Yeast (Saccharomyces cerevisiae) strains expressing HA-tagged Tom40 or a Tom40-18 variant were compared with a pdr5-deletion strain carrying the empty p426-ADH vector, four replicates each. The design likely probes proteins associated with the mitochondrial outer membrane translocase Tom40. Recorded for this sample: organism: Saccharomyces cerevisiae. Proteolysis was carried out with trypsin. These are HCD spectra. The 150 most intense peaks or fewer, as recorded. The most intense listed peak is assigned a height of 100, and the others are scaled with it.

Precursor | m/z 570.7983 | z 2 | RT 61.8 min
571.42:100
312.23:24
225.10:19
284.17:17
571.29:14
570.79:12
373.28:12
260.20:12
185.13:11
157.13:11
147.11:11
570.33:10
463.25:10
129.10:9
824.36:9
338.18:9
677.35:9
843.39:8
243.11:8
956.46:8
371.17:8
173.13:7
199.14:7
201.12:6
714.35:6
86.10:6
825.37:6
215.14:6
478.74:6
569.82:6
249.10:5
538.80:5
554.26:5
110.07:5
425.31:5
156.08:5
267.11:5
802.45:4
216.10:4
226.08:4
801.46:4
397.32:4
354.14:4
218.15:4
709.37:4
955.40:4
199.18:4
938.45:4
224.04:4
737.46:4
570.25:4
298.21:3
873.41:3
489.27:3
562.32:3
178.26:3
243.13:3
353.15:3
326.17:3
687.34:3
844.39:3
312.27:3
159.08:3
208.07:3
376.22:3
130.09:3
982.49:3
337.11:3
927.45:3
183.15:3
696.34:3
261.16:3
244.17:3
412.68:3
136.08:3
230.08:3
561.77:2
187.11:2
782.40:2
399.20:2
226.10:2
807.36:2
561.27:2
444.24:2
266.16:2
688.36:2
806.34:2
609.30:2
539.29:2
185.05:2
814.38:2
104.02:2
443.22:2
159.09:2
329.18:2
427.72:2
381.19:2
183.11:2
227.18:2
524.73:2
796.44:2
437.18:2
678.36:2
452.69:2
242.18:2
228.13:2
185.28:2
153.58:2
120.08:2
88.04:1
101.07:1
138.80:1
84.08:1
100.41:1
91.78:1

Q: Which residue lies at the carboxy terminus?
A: The residue is lysine (K).

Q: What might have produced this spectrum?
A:
1) ALLESVEN[Deamidated]HK (0.99)

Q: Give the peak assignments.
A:
284.17,y2+
185.13,b2+
157.13,a2+
147.11,y1+
129.10,y1-H2O+
843.39,y7+
956.46,y8+
714.35,y6+
86.10,immonium L/I
478.74,y8++
110.07,immonium H
938.45,y8-H2O+
298.21,b3+
844.39,y7+ isotope
130.09,y1-NH3+
696.34,y6-H2O+
399.20,y3+
266.16,y2-H2O+
609.30,y5-H2O+
381.19,y3-H2O+
84.08,immonium K-NH3